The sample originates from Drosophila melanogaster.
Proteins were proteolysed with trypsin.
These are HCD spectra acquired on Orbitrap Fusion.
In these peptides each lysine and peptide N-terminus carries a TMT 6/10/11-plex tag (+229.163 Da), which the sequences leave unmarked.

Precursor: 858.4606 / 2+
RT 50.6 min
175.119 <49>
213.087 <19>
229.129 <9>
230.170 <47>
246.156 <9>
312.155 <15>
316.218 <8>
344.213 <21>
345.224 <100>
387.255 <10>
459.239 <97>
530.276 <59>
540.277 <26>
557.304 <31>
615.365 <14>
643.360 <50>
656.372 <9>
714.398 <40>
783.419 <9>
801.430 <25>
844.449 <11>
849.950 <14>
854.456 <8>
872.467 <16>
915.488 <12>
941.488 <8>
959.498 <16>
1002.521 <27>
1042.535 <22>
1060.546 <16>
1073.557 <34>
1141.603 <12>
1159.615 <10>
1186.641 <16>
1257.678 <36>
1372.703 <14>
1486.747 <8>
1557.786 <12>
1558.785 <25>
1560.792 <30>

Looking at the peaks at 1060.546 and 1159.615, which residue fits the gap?
It works out to 99.069, which fits valine (V) (residue mass 99.068).

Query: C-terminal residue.
Arginine, symbol R.

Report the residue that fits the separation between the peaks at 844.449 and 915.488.
Peak-to-peak difference 71.039; matches alanine (A), residue mass 71.037.

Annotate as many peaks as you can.
175.119: y1 +R | 246.156: y2 +A | 345.224: y3 +V | 557.304: y5 +PD | 656.372: y6 +V | 844.449: y8 +ST | 915.488: y9 +A | 1002.521: y10 +S | 1073.557: y11 +A | 1186.641: y12 +L | 1257.678: y13 +A | 1372.703: y14 +D | 344.213: b1 +N | 459.239: b2 +D | 530.276: b3 +A | 643.360: b4 +L | 714.398: b5 +A | 801.430: b6 +S | 872.467: b7 +A | 959.498: b8 +S | 1060.546: b9 +T | 1159.615: b10 +V | 229.129: y2-NH3 | 540.277: y5-NH3 | 783.419: b6-H2O | 854.456: b7-H2O | 941.488: b8-H2O | 1042.535: b9-H2O | 1141.603: b10-H2O | 316.218: a1 | 615.365: a4 | 849.950: precursor-NH3^2+ | 213.087: int(PD) | 312.155: int(VPD) | 230.170: tag ion

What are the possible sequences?
NDALASASTVPDVAR
Certainty: very strong